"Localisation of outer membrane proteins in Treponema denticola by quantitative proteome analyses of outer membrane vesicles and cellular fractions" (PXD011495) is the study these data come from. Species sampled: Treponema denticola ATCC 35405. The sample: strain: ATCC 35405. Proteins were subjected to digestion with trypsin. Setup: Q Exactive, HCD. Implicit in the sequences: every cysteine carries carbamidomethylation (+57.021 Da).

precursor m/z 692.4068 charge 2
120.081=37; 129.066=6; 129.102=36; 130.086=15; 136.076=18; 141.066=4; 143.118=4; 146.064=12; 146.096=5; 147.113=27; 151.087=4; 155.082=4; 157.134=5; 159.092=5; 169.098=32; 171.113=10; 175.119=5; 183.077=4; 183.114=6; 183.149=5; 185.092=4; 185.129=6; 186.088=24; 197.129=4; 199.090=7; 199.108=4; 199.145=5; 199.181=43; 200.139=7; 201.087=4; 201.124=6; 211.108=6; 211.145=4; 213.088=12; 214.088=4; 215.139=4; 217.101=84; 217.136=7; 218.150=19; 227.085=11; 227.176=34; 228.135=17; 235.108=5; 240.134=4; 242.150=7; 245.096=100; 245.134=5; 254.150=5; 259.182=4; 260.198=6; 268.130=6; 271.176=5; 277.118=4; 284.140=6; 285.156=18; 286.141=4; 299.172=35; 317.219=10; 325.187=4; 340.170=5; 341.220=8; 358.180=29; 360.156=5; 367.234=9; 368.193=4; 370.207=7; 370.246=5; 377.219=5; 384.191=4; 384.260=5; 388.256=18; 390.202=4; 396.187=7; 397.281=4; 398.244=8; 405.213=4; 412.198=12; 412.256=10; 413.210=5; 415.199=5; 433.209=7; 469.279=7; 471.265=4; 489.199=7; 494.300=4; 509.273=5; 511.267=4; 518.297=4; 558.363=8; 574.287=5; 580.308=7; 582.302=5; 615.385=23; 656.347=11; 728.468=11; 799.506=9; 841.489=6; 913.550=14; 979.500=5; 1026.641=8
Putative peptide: (+26)-AM(ox)LLNAIGGIAVAK, strong
Theoretical neutral mass: 1382.7956 Da | Intensity explained: 49% | Backbone bonds with an ion: 11 of 13 | Protein match: Glycine reductase complex protein GrdD (grdD, Q73R52) | Location: 139-152 | Species: Treponema denticola | Order taken from the database: A1-M2, G9-I10
Interpreted peaks:
129.10  y(1)-H2O+
130.09  y(1)-NH3+
147.11  y(1)+
200.14  y(2)-H2O+
201.12  y(2)-NH3+
217.10  a(2)+
218.15  y(2)+
227.09  b(2)-H2O+
228.14  IGG internal
242.15  AIG internal
245.10  b(2)+
299.17  LNA internal
317.22  y(3)+
340.17  b(3)-H2O+
341.22  LLN internal
358.18  b(3)+
370.25  y(4)-H2O+
388.26  y(4)+
412.26  LLNA internal
471.27  b(4)+
558.36  y(6)+
615.39  y(7)+
656.35  b(6)+
728.47  y(8)+
799.51  y(9)+
913.55  y(10)+
1026.64  y(11)+